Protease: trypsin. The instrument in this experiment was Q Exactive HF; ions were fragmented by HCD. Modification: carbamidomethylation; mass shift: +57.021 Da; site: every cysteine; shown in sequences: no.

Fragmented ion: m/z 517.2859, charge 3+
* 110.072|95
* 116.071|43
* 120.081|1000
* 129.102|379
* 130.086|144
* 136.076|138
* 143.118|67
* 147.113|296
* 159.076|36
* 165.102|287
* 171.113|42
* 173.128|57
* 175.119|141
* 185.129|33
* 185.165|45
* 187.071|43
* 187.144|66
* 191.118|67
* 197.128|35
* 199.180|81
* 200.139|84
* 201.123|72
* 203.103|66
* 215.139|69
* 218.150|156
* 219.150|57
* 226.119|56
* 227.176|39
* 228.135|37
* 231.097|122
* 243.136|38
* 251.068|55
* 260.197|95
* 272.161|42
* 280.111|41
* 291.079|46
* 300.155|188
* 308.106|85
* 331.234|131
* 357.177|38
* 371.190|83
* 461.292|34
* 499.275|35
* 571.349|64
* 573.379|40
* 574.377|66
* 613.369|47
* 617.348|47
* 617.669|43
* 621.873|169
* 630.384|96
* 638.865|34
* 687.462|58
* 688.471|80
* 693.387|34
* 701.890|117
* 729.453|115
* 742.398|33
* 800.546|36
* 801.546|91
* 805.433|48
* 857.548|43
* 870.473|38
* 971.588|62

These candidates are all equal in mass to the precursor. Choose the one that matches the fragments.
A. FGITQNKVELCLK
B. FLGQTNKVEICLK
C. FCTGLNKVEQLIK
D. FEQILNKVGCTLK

Result: C, FCTGLNKVEQLIK. The number of matched b and y ions is 3 for A, 3 for B, 11 for C and 3 for D.

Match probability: 99%
Peak labels: 120.081 imm F | 129.102 y_1-H2O+ | 130.086 y_1-NH3+ | 143.118 internal GL-CO | 147.113 y_1+ | 159.076 internal TG | 171.113 internal GL | 187.144 y_3++ | 199.180 internal LI-CO | 200.139 internal LN-CO | 227.176 internal LI | 228.135 internal LN | 260.197 y_2+ | 272.161 internal TGL | 280.111 a_2+ | 308.106 b_2+ | 357.177 internal VEQ | 371.190 internal EQL | 571.349 y_10++ | 621.873 y_11++ | 630.384 y_5+ | 701.890 y_12++ | 729.453 y_6+ | 857.548 y_7+ | 971.588 y_8+